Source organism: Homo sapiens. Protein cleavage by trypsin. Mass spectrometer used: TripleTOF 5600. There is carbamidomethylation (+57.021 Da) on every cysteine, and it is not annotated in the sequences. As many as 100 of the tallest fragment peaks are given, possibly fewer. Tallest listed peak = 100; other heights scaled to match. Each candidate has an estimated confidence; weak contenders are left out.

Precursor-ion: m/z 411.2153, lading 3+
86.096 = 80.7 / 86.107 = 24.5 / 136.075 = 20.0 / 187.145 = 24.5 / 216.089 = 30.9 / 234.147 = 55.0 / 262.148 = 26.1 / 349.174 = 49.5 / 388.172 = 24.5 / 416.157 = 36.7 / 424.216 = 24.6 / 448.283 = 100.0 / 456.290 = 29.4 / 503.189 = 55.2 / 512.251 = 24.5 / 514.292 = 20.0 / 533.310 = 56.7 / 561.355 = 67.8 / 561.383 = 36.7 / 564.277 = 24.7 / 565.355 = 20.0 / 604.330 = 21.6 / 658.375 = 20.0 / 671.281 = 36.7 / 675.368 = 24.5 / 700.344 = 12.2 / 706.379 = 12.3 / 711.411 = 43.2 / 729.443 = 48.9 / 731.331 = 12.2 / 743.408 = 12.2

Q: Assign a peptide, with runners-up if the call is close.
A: DNWSPALTISK
Chance of being right: 95%

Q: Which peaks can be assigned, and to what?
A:
234.147,y2 +SK
448.283,y4 +TI
561.355,y5 +L
729.443,y7 +PA
416.157,b3 +DNW
503.189,b4 +S
671.281,b6 +PA
86.096,imm(L/I)

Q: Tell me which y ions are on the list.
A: y2, y4, y5 and y7.

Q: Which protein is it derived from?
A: Ubiquitin-conjugating enzyme E2 E1 (UBE2E1, P51965), residues 137 to 147; number of other genes with the same peptide: 2.

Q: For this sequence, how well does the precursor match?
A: With a calculated m/z of 411.2154, the error comes to -0.3 ppm.

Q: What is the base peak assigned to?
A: m/z 448.283 represents y4, namely the last 4 residues (TISK), charge 1+.